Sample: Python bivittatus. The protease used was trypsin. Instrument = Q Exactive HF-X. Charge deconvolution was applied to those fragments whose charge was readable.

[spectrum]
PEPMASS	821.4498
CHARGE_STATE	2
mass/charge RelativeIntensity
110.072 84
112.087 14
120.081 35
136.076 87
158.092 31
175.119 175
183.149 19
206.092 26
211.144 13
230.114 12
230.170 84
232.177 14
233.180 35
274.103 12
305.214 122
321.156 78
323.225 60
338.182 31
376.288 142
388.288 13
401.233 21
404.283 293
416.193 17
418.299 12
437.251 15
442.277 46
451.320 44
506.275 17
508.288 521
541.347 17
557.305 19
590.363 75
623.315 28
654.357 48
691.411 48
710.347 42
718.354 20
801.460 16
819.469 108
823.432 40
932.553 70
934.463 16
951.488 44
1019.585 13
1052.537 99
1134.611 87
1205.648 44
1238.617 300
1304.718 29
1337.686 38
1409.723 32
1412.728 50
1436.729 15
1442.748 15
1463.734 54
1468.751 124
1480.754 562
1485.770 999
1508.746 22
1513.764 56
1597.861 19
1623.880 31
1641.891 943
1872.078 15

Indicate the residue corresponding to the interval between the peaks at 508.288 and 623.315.
Between the peaks lies a gap of 115.027, matching aspartate (D), for which the residue mass is 115.027.

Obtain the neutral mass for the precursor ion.
1640.885 Da, from (m/z − 1.00728) × 2.

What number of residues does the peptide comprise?
Residue count: 11.

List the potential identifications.
(+304.21)-VWTQISDAVYR
Conf.: 99%
Close rivals: none

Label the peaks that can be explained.
| m/z | ion |
|---|---|
| 175.119 | y1 |
| 338.182 | y2 |
| 437.251 | y3 |
| 508.288 | y4 |
| 623.315 | y5 |
| 710.347 | y6 |
| 823.432 | y7 |
| 951.488 | y8 |
| 1052.537 | y9 |
| 1238.617 | y10 |
| 404.283 | b1 |
| 590.363 | b2 |
| 691.411 | b3 |
| 819.469 | b4 |
| 932.553 | b5 |
| 1019.585 | b6 |
| 1134.611 | b7 |
| 1205.648 | b8 |
| 1304.718 | b9 |
| 158.092 | y1-NH3 |
| 321.156 | y2-NH3 |
| 934.463 | y8-NH3 |
| 801.460 | b4-H2O |
| 376.288 | a1 |
| 1641.891 | precursor |
| 274.103 | int. SDA |
| 416.193 | int. WTQ |
| 112.087 | R-NH3 immonium |
| 136.076 | Y immonium |
| 305.214 | cleaved tag |

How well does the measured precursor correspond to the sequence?
Referenced to the computed m/z of 821.4496, the error is +0.2 ppm.